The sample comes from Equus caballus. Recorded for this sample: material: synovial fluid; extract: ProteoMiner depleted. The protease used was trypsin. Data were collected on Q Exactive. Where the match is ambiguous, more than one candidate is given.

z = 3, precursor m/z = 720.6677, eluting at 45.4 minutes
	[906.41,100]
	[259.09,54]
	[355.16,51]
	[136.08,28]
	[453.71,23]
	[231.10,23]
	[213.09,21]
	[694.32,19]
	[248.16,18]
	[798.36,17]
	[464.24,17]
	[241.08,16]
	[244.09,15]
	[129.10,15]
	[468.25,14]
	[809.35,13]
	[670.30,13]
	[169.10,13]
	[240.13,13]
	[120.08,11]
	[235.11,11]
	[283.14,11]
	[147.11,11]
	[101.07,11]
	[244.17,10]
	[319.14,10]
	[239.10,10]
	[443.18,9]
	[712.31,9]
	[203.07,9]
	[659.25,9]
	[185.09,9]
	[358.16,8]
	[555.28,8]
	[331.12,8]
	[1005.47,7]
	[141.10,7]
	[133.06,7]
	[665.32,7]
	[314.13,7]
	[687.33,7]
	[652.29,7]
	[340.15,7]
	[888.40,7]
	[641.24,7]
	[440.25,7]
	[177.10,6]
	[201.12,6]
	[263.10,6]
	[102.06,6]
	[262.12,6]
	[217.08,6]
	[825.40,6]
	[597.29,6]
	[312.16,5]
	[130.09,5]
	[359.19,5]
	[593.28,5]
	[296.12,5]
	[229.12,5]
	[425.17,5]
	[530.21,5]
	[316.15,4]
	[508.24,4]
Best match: EEVPAADLSDQVPDTESETK
How sure: 0.99
Formula: C89H142N22O40; Monoisotopic mass: 2158.9754 Da; Precursor error: +2.7 ppm; Matched intensity: 77%; Neutral mass: 2158.981 Da
Identified fragments: 101.07 immonium Q; 102.06 a1; 129.10 y1-H2O; 130.09 y1-NH3; 141.10 PA-CO internal; 147.11 y1; 169.10 PA internal; 185.09 PD-CO internal; 201.12 LS internal; 203.07 SD internal; 213.09 PD internal; 217.08 DT internal; 229.12 EV internal; 231.10 a2; 240.13 PAA internal; 241.08 b2-H2O; 244.09 DQ internal; 248.16 y2; 259.09 b2; 296.12 PDT-H2O internal; 312.16 VPD internal; 314.13 PDT internal; 316.15 DLS internal; 331.12 SDQ internal; 340.15 b3-H2O; 355.16 PAAD internal; 358.16 b3; 359.19 y3-H2O; 443.18 PDTE internal; 453.71 y8++; 464.24 y4; 468.25 PAADL internal; 508.24 b5-H2O; 530.21 PDTES internal; 555.28 PAADLS internal; 593.28 y5; 597.29 b6; 659.25 PDTESE internal; 694.32 y6; 712.31 b7; 809.35 y7; 825.40 b8; 888.40 y8-H2O; 906.41 y8; 1005.47 y9